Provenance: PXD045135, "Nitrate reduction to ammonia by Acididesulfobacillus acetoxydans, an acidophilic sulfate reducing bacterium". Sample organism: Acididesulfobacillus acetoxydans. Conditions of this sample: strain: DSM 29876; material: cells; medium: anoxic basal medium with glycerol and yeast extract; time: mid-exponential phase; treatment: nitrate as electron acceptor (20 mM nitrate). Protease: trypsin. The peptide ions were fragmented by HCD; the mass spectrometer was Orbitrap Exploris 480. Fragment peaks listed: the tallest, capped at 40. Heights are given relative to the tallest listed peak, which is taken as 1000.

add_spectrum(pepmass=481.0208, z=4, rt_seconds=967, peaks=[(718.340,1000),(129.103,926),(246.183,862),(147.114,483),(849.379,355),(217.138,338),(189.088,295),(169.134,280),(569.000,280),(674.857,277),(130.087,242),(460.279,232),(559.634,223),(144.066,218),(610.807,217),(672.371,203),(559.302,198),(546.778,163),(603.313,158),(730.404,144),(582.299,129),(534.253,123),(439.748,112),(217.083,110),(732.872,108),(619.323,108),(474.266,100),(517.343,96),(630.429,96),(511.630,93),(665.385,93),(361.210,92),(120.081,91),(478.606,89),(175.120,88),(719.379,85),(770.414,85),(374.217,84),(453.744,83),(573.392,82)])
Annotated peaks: 129.103 y1-H2O | 130.087 y1-NH3 | 147.114 y1 | 189.088 a2 | 217.083 b2 | 246.183 y2 | 361.210 y3 | 453.744 b8(2+) | 460.279 y4 | 546.778 b10(2+) | 559.302 b16(3+) | 559.634 b16(3+) 13C | 569.000 y16(3+) | 582.299 b11(2+) | 610.807 b12(2+) | 672.371 b6 | 674.857 b13(2+)
Match: DTSLRVPHGEAGKIVDVK
Chance of being right: 99%
Calculated monoisotopic mass: 1920.0429 Da
Intensity explained: 55%
Backbone bonds with an ion: 11 of 17
Organism: Acididesulfobacillus acetoxydans
Stretches of unproven order: D1-T2, S3-V6, P7-H8, G9-E10
Apparently also in the isolation window: LMDEDALR, charge 2, m/z 481.74; its peaks: 175.120 y1 | 474.266 y4 | 603.313 y5 | 718.340 y6 | 849.379 y7